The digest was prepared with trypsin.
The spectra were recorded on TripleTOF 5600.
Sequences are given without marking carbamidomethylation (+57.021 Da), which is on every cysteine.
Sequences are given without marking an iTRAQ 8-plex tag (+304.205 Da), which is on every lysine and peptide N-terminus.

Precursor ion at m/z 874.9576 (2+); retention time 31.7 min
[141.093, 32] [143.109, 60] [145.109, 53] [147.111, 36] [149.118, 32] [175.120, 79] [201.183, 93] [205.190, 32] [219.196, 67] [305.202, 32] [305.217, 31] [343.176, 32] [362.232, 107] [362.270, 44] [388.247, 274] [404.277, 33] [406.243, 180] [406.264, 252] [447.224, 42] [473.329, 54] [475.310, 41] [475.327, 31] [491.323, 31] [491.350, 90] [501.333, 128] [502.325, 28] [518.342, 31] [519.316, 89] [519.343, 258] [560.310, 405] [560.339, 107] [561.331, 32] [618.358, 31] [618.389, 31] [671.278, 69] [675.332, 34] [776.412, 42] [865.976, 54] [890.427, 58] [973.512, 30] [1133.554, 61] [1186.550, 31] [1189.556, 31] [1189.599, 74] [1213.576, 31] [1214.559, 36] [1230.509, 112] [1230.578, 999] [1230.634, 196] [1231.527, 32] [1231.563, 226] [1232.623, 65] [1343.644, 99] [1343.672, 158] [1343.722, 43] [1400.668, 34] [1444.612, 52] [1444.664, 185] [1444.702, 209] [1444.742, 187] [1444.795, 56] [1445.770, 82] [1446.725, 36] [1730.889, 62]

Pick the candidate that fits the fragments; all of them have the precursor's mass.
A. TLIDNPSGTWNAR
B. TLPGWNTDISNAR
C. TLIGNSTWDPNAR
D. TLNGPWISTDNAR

Answer: B

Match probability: 0.99
Fragment matches:
1230.58: y11
560.31: y5
519.34: b2
406.26: b1
1343.67: y12
501.33: b2-18
491.35: a2
175.12: y1
1189.60: b8
671.28: internal PGWNTD
1133.55: y10
890.43: y8
865.98: precursor-18^2
447.22: y4
675.33: y6
343.18: y3-17
1213.58: y11-17